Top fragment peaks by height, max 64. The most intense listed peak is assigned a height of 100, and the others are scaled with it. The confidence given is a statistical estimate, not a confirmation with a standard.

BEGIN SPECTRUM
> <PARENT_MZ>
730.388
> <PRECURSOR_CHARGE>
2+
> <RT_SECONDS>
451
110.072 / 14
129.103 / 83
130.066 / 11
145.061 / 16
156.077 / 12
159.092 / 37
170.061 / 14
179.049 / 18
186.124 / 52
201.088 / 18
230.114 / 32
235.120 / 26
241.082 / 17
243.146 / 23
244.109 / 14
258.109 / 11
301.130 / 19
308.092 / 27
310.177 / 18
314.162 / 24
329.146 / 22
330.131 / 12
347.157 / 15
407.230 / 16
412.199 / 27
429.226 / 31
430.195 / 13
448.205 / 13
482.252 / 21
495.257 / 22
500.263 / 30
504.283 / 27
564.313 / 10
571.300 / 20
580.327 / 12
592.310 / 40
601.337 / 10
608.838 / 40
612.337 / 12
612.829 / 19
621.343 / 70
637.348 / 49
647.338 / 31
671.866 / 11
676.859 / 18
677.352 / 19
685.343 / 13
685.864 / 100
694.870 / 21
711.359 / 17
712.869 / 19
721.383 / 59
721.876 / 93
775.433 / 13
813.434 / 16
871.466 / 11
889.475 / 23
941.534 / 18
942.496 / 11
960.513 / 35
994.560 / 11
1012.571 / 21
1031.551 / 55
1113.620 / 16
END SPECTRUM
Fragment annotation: b13++ (685.864), precursor-NH3++ (721.876), b12++ (621.343), precursor-H2O++ (721.383), y10 (1031.551), int GK (186.124), y13++ (637.348), y12++ (608.838), imm. W (159.092), y9 (960.513), int TQ (230.114), b4 (429.226), y6 (647.338), b5 (500.263), b4-NH3 (412.199), y8 (889.475), int NK (243.146), y3-H2O (329.146), b5-H2O (482.252), b10 (1012.571), b6 (571.300), b12-NH3++ (612.829), b13-NH3++ (677.352), b3 (301.130), b13-H2O++ (676.859), y2-H2O (201.088), b9 (941.534), b11 (1113.620), b8 (813.434), y3 (347.157), b2 (244.109), y4-H2O (430.195), b7 (685.343), y4 (448.205), y7 (775.433), b12-H2O++ (612.337), y11++ (580.327), y3-NH3 (330.131), int QE (258.109), y9-H2O (942.496), b10-H2O (994.560), y8-H2O (871.466)
Best hit: WGGKAANKKATQEA
Est. probability: 99%
Competing matches: n/a
Formula: C63H102N20O20 | Monoisotopic mass: 1458.7579 Da | Matched intensity: 71% | Bond coverage: 13 of 13 | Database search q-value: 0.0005 | Source protein: Fructose-bisphosphate aldolase B (Aldob, Q91Y97) | Protein's organism: Mus musculus | Stretches of unproven order: none

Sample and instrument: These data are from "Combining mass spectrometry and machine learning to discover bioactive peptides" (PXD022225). The biological source of the sample is Mus musculus. Recorded for this sample: material: liver; strain: C57BL/KS; genotype: Lepr db/+; health: lean control; time: age 15 weeks. The experiment did not involve protease digestion of the sample. Ion dissociation was performed by HCD.